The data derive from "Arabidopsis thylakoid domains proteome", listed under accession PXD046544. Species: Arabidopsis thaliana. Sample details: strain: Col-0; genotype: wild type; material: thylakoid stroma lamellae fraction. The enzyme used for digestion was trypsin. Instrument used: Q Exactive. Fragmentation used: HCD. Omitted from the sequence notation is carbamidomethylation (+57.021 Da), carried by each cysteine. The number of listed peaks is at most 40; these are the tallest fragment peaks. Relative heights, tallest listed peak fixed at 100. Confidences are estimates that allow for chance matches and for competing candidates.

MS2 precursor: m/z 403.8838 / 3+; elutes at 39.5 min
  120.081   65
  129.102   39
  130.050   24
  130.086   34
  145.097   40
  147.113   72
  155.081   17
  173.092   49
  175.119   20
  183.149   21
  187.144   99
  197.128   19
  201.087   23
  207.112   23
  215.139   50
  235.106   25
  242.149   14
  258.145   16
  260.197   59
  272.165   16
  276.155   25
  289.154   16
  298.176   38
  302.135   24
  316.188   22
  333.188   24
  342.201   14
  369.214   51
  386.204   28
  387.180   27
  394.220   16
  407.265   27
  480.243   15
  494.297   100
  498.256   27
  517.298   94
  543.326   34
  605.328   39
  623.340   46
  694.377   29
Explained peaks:
147.11 → y1 +K
260.20 → y2 +L
407.27 → y3 +F
494.30 → y4 +S
623.34 → y5 +E
694.38 → y6 +A
498.26 → y9 2+ +TAE
215.14 → b2 +TL
316.19 → b3 +T
129.10 → y1-H2O
130.09 → y1-NH3
605.33 → y5-H2O
197.13 → b2-H2O
298.18 → b3-H2O
369.21 → b4-H2O
187.14 → a2
145.10 → int(TA-CO)
155.08 → int(TA-H2O)
173.09 → int(TA)
201.09 → int(AE)
207.11 → int(SF-CO)
235.11 → int(SF)
302.14 → int(TAE)
120.08 → imm F
Sequence: TLTAEAESFLK, 99%
PTMs: none
Calculated monoisotopic mass: 1208.6289 Da
Precursor mass error: +0.6 ppm
Share of listed intensity explained: 71%
Bonds covered: 8 of 10
Species: Arabidopsis thaliana
Residues the ladder does not order: T1-L2, A4-E5